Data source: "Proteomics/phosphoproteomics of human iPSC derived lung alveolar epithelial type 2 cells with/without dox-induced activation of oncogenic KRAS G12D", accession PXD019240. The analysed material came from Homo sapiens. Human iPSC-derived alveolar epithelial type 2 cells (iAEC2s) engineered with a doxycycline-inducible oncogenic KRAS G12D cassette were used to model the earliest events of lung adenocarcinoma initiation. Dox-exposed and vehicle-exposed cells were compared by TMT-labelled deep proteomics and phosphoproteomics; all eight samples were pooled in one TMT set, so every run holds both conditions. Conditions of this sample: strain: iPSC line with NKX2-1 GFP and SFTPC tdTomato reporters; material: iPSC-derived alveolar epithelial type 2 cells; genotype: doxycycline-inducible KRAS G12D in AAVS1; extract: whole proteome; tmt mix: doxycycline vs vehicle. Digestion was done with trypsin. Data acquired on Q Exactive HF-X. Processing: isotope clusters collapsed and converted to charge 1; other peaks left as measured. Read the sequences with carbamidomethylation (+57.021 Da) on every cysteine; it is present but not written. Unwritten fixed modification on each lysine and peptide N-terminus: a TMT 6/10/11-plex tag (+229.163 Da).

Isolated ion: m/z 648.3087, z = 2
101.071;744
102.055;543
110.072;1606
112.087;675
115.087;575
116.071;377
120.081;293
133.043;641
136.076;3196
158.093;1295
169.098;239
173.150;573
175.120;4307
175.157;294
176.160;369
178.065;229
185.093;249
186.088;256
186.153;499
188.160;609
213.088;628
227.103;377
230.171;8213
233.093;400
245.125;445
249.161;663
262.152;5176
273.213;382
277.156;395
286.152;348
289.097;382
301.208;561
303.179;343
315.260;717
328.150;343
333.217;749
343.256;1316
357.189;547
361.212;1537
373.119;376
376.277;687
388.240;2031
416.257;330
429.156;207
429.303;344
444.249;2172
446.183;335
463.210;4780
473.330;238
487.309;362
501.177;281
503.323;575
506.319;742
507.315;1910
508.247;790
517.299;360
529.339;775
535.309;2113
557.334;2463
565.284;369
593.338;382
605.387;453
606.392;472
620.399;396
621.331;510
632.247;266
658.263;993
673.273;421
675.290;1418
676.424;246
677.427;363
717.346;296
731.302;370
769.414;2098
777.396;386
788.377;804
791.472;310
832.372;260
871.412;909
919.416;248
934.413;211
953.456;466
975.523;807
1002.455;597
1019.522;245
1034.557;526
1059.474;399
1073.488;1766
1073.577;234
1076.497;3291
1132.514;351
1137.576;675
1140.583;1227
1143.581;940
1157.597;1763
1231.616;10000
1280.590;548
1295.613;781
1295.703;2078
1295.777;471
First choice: MM[Oxidation]IPDCQR (prob. 0.85) or M[Oxidation]MIPDCQR (prob. 0.10)
These differ only in where the modification sits.
Modified residues: oxidation on M2; Error: -0.5 ppm; Matched intensity: 36%; Cleavages seen: 6 of 7; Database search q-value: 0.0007; Protein match: Tubulin-specific chaperone A (TBCA, O75347); Taxon: Homo sapiens; Neutral mass: 1294.603 Da; Order not fixed by the main ion series: P4-D5
Peak identities for the first candidate: 101.071 is immonium Q, 112.087 is immonium R-17, 133.043 is immonium C(cam), 158.093 is y1-17, 175.120 is y1, 230.171 is cleaved tag, 286.152 is y2-17, 303.179 is y2, 333.217 is a1, 361.212 is b1, 444.249 is b2-64, 446.183 is y3-17, 463.210 is y3, 508.247 is b2, 557.334 is b3-64, 593.338 is a3, 621.331 is b3, 658.263 is y5-17, 675.290 is y5, 769.414 is b5-64, 788.377 is y6, 871.412 is y7-64, 1295.613 is precursor